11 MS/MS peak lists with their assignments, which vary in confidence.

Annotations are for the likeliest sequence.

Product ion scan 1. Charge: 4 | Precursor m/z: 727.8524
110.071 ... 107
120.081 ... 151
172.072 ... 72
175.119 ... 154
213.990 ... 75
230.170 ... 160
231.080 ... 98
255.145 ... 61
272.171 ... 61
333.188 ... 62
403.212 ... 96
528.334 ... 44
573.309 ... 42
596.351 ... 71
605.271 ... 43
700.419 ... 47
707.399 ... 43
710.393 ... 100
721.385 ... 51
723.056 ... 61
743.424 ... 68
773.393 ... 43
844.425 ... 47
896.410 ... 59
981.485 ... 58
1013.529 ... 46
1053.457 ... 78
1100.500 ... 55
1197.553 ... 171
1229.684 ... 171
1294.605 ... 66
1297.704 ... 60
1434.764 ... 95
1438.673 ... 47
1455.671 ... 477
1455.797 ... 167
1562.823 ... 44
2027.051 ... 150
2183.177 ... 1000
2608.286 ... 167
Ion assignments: no assignments
Putative peptide: unidentified

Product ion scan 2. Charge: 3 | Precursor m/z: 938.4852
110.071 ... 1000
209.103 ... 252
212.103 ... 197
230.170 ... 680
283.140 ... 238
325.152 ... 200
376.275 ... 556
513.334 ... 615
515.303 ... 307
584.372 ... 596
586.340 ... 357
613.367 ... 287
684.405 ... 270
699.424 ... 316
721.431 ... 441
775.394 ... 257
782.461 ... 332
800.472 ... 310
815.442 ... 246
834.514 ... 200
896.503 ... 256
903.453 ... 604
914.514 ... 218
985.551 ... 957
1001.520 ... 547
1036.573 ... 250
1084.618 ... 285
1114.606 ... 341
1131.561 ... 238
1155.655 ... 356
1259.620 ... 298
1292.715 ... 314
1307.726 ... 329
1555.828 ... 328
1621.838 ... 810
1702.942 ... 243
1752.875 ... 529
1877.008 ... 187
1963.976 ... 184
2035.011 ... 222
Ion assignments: no assignments
Putative peptide: unassigned

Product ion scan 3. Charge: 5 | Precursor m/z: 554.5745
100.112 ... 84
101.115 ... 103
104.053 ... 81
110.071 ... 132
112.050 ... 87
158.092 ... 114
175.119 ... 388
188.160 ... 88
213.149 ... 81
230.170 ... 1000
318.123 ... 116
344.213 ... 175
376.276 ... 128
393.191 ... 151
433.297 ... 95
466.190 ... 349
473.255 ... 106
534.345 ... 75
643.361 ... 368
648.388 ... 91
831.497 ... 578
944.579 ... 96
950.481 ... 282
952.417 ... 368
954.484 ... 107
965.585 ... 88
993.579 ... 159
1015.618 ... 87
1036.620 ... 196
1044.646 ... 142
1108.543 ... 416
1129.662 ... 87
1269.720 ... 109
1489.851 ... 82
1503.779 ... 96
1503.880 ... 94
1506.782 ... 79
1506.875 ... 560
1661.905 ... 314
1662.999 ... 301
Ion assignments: no assignments
Putative peptide: unknown

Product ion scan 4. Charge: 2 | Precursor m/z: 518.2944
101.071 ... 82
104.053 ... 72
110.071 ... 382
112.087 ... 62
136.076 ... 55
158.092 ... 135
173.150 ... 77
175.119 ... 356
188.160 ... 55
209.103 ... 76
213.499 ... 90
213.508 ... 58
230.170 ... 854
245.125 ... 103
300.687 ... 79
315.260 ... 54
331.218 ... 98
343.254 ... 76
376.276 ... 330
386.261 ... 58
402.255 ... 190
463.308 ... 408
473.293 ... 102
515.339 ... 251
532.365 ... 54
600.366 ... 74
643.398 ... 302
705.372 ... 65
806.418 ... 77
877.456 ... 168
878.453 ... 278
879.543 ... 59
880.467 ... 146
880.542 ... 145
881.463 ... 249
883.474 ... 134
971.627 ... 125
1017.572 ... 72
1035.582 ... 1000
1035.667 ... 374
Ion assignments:
175.119	y1 +R
705.372	y6
331.218	b1 +[+229.1629]-T
402.255	b2 +A
515.339	b3 +L
643.398	b4 +Q
158.092	y1-NH3
245.125	y2-NH3
1035.582	prec
101.071	Q immonium
104.053	M immonium
112.087	R-NH3 immonium
230.170	whole tag
Putative peptide: [+229.1629]-TALQMSR
How sure: 65%

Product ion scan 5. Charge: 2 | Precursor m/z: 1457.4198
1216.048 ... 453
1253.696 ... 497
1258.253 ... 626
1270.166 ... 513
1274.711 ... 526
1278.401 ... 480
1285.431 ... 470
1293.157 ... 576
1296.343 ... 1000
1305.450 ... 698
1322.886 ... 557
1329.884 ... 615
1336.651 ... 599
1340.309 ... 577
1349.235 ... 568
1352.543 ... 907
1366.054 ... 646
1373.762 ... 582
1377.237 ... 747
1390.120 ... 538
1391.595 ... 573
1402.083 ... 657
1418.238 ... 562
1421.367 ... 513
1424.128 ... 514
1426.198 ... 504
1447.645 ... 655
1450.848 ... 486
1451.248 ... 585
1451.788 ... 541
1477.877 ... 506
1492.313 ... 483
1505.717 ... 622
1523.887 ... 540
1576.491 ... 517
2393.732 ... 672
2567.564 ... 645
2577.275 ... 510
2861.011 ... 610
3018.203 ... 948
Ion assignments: no assignments
Putative peptide: none found

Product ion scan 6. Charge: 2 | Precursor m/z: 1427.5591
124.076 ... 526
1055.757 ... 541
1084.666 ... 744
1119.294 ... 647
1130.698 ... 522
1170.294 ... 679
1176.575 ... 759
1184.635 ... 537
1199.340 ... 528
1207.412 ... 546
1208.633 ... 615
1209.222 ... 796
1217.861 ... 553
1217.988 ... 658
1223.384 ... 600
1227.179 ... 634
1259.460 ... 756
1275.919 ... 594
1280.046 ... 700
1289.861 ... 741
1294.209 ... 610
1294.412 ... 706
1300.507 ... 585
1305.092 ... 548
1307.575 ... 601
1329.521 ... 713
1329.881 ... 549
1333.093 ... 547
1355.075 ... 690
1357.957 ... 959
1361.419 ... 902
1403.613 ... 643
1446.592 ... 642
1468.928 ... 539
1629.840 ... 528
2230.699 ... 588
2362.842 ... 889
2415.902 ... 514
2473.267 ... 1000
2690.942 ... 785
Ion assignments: no assignments
Putative peptide: unidentified

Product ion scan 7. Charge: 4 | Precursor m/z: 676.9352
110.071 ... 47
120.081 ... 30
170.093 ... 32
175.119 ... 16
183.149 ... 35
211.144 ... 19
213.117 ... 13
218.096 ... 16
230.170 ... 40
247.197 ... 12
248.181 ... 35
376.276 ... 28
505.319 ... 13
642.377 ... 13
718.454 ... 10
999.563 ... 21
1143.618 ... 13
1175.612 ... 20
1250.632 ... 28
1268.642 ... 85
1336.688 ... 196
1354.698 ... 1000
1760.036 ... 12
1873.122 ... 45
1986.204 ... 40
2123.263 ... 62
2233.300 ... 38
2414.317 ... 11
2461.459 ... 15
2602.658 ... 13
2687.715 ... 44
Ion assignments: no assignments
Putative peptide: no reliable match

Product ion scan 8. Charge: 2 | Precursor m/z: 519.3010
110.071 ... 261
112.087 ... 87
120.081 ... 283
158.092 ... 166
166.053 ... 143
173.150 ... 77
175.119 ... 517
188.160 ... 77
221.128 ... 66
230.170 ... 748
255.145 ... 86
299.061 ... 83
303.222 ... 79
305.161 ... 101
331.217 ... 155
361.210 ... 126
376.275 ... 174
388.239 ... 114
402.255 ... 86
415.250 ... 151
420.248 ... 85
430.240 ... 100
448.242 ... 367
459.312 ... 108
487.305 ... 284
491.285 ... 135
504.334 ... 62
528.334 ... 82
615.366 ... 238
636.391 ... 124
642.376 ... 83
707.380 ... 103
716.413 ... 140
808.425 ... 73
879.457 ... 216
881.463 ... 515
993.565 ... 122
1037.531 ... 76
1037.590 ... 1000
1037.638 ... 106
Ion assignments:
175.119	y1 +R
707.380	y6
331.217	b1 +[+229.1629]-T
388.239	b2 +G
487.305	b3 +V
615.366	b4 +Q
716.413	b5 +T
158.092	y1-NH3
305.161	y2-NH3
303.222	a1
459.312	a3
1037.590	prec
112.087	R-NH3 immonium
120.081	F immonium
230.170	whole tag
Putative peptide: [+229.1629]-TGVQTFR
How sure: 85%

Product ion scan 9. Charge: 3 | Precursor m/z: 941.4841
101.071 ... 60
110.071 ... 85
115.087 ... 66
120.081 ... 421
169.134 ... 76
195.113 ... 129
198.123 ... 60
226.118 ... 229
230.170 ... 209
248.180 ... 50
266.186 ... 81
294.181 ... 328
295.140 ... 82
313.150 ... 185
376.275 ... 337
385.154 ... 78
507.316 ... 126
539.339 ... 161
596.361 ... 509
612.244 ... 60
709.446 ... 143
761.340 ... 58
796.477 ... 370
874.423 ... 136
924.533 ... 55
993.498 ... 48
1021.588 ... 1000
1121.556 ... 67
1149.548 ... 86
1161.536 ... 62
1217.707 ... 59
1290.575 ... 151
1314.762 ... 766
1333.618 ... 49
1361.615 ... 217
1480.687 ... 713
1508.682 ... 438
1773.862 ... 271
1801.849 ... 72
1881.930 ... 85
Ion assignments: no assignments
Putative peptide: no confident match

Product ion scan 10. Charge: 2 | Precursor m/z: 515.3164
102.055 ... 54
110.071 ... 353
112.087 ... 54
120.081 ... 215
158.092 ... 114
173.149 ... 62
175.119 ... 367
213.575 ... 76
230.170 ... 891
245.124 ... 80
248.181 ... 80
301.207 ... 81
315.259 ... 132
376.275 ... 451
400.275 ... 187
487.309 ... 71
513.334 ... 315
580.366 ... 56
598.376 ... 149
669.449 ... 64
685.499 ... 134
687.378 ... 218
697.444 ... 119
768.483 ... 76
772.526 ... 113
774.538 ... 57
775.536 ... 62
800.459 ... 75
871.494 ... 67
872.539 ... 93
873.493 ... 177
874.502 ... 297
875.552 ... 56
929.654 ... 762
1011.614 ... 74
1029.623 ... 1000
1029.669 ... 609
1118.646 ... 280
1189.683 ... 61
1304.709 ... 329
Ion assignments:
175.119	y1 +R
687.378	y7
400.275	b2 +[+229.1629]-LG
598.376	b4 +PT
697.444	b5 +V
768.483	b6 +A
158.092	y1-NH3
245.124	y2-NH3
580.366	b4-H2O
315.259	a1
669.449	a5
1029.623	prec
112.087	R-NH3 immonium
230.170	whole tag
Putative peptide: [+229.1629]-LGPTVASR
How sure: 90%

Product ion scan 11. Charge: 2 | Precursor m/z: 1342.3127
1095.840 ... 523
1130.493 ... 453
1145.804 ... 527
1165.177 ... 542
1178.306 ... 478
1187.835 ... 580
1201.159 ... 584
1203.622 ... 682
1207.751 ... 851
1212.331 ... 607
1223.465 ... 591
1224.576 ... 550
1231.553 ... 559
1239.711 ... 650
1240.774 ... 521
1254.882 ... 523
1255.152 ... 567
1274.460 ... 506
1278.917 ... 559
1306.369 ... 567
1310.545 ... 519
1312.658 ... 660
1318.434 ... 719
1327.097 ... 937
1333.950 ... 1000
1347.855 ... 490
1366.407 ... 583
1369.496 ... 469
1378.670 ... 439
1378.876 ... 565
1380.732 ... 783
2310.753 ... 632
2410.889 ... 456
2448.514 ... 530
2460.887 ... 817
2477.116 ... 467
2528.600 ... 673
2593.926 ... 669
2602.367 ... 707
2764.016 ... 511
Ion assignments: no assignments
Putative peptide: none found

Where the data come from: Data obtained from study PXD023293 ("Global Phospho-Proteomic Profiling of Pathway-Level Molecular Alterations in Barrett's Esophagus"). The sample comes from Homo sapiens. The peptides result from digestion with trypsin. The mass spectrometer was Q Exactive HF-X. Peaks come from MaxQuant's processed lists, in which most multiply charged fragments are given as 1+.